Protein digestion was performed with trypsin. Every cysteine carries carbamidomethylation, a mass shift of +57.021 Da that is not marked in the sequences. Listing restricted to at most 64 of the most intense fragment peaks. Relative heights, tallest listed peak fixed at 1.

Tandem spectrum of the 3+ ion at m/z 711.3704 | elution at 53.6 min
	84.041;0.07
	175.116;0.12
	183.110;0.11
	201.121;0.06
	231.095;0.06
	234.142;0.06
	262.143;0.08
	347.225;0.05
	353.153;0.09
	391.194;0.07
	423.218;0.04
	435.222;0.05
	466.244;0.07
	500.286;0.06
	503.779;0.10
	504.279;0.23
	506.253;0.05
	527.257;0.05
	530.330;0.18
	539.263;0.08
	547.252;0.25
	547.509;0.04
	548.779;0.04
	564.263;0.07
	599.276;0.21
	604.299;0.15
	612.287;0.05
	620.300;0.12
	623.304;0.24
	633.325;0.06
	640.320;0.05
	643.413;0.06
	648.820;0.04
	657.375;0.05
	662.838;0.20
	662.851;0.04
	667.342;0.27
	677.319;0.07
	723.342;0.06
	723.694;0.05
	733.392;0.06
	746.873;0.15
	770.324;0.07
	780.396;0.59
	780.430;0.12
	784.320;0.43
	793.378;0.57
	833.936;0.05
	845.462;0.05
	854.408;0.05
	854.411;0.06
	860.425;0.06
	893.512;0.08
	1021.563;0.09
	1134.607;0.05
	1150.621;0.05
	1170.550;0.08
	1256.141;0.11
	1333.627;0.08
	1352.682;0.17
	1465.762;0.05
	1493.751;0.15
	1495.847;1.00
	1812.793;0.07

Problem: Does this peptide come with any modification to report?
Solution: Modifications to report: none.

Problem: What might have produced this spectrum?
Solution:
* HGSAISSVDKEQILYLESR, 0.99

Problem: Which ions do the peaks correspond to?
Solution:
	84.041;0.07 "?"
	175.116;0.12 "y1+"
	183.110;0.11 "?"
	201.121;0.06 "?"
	231.095;0.06 "?"
	234.142;0.06 "?"
	262.143;0.08 "?"
	347.225;0.05 "?"
	353.153;0.09 "b4+"
	391.194;0.07 "y3+"
	423.218;0.04 "?"
	435.222;0.05 "?"
	466.244;0.07 "b5+"
	500.286;0.06 "?"
	503.779;0.10 "?"
	504.279;0.23 "y4+"
	506.253;0.05 "?"
	527.257;0.05 "?"
	530.330;0.18 "?"
	539.263;0.08 "?"
	547.252;0.25 "?"
	547.509;0.04 "?"
	548.779;0.04 "?"
	564.263;0.07 "?"
	599.276;0.21 "?"
	604.299;0.15 "?"
	612.287;0.05 "?"
	620.300;0.12 "b12++"
	623.304;0.24 "?"
	633.325;0.06 "?"
	640.320;0.05 "?"
	643.413;0.06 "?"
	648.820;0.04 "?"
	657.375;0.05 "?"
	662.838;0.20 "?"
	662.851;0.04 "?"
	667.342;0.27 "y5+"
	677.319;0.07 "?"
	723.342;0.06 "?"
	723.694;0.05 "?"
	733.392;0.06 "b14++"
	746.873;0.15 "?"
	770.324;0.07 "?"
	780.396;0.59 "?"
	780.430;0.12 "y6+"
	784.320;0.43 "?"
	793.378;0.57 "?"
	833.936;0.05 "y14++"
	845.462;0.05 "?"
	854.408;0.05 "b9+"
	854.411;0.06 "?"
	860.425;0.06 "?"
	893.512;0.08 "y7+"
	1021.563;0.09 "y8+"
	1134.607;0.05 "?"
	1150.621;0.05 "y9+"
	1170.550;0.08 "?"
	1256.141;0.11 "?"
	1333.627;0.08 "?"
	1352.682;0.17 "b13+"
	1465.762;0.05 "b14+"
	1493.751;0.15 "?"
	1495.847;1.00 "?"
	1812.793;0.07 "?"

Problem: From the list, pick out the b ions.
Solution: b4, b5, b9, b12, b13 and b14.

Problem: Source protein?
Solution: FeS assembly protein SufD (CPM_0642, A0A1N5TRT7), residues 344 to 362.

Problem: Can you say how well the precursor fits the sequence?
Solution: Compared with the calculated m/z (711.3709), the error amounts to -0.7 ppm.

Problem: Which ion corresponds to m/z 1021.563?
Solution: That's y8+ at m/z 1021.563, in other words the last 8 residues (QILYLESR), charge 1+.